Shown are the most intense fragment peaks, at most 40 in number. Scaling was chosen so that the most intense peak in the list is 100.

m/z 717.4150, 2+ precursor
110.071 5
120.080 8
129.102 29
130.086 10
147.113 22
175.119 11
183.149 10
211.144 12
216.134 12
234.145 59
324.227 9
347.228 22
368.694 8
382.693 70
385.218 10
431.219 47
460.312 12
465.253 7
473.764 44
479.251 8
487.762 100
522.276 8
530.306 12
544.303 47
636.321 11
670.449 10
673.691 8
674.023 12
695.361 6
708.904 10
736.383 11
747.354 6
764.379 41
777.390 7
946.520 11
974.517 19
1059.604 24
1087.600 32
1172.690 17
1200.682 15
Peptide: IRDHNQPLLISK (confidence 0.99)
Precursor mass error: +0.3 ppm
Explained intensity: 85%
Bonds covered: 9 of 11
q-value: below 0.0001
Order not fixed by the main ion series: I1-D3
Annotated peaks:
m/z 110.071: immonium H
m/z 129.102: y1-18
m/z 130.086: y1-17
m/z 147.113: y1
m/z 183.149: int. PL-28
m/z 211.144: int. PL
m/z 216.134: y2-18
m/z 234.145: y2
m/z 324.227: int. PLL
m/z 347.228: y3
m/z 382.693: b6^2
m/z 385.218: b3
m/z 431.219: b7^2
m/z 460.312: y4
m/z 479.251: b8-17^2
m/z 487.762: b8^2
m/z 522.276: b4
m/z 544.303: b9^2
m/z 636.321: b5
m/z 670.449: y6
m/z 708.904: prec-17^2
m/z 736.383: a6
m/z 747.354: b6-17
m/z 764.379: b6
m/z 946.520: a8
m/z 974.517: b8
m/z 1059.604: a9
m/z 1087.600: b9
m/z 1172.690: a10
m/z 1200.682: b10

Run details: Derived from Drosophila melanogaster. Proteolysis was carried out with trypsin. Instrument = Q Exactive; fragmentation = HCD.